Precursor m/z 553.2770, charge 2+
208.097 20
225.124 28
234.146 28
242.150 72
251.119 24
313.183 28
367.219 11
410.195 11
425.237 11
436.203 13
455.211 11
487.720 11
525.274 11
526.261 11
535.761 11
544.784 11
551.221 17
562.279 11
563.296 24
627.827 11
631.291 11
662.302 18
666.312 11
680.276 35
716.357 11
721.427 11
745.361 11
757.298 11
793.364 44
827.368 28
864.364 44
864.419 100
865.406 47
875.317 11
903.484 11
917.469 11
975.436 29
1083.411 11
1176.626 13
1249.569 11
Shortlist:
1) LQALEDSDSK (0.99)
Monoisotopic mass: 1104.5299 Da | Matched intensity: 47% | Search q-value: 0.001 | Order taken from the database: L1-Q2, S7-D8, S9-K10
What each peak is: 225.12 = b2-NH3; 234.15 = y2; 242.15 = b2; 313.18 = b3; 436.20 = y4; 487.72 = y9-H2O^2; 551.22 = y5; 680.28 = y6; 793.36 = y7; 864.42 = y8; 975.44 = y9-NH3

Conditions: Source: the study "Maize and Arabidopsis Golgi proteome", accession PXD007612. Species listed for the study: Arabidopsis thaliana and Zea mays. The peptides result from digestion with trypsin. The data come from TripleTOF 5600.